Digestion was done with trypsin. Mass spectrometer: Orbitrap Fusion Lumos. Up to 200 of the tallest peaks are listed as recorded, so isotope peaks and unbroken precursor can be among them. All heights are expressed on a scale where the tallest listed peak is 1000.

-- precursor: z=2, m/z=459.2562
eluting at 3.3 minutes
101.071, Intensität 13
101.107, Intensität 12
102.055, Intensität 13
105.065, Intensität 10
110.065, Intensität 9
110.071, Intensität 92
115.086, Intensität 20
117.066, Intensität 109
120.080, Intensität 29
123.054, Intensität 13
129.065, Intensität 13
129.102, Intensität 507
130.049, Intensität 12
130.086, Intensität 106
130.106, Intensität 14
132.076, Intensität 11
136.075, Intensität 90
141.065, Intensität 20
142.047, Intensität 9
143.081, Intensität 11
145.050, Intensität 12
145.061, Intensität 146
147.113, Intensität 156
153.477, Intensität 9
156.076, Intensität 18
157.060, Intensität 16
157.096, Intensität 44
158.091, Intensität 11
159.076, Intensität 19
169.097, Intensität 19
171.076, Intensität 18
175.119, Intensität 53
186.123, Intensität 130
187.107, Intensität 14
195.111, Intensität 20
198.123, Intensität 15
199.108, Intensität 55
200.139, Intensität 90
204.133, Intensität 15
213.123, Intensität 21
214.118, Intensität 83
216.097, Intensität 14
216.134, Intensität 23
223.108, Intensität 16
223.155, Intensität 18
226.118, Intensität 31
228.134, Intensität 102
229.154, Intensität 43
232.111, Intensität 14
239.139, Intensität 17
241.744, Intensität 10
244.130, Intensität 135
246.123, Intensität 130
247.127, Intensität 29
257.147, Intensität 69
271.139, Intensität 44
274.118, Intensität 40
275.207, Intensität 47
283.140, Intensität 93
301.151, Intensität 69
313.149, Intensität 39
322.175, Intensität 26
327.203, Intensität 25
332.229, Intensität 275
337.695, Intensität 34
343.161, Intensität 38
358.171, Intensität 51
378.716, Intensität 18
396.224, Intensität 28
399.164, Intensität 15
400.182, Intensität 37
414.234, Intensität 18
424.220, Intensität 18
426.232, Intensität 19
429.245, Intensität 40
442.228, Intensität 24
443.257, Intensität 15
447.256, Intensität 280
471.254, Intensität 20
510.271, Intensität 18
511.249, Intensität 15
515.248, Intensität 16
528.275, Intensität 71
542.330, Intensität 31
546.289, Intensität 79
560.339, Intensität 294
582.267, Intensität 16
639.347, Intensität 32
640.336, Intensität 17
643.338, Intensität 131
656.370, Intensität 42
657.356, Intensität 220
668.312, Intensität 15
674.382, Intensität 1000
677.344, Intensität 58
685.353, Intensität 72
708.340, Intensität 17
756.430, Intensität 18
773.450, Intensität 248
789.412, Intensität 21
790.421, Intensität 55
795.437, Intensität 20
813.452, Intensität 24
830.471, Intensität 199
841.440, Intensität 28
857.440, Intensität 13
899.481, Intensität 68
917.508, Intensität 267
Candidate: SGVNLDGKK - 99%
Elemental formula: C38H68N12O14
Calculated mass: 916.4978 Da
Error: +0.1 ppm
Explained intensity: 71%
Backbone bonds with an ion: 8 of 8
Residues whose order the peaks leave open: none
Identified fragments: 101.107 is imm K; 117.066 is a2; 129.102 is y1-18; 130.086 is y1-17; 130.106 is y1-18 M+1; 145.061 is b2; 147.113 is y1; 157.096 is int(GV); 186.123 is int(GK); 200.139 is int(NL-28); 214.118 is int(VN); 216.134 is a3; 226.118 is b3-18; 228.134 is int(NL); 244.130 is b3; 271.139 is int(GVN); 275.207 is y2; 301.151 is int(DGK); 327.203 is int(VNL); 332.229 is y3; 337.695 is y6^2+; 343.161 is int(NLD); 358.171 is b4; 378.716 is y7-17^2+; 400.182 is int(NLDG); 414.234 is int(LDGK); 429.245 is y4-18; 442.228 is int(VNLD); 447.256 is y4; 471.254 is b5; 542.330 is y5-18; 560.339 is y5; 656.370 is y6-18; 657.356 is y6-17; 674.382 is y6; 756.430 is y7-17; 773.450 is y7; 813.452 is y8-17; 830.471 is y8; 917.508 is parent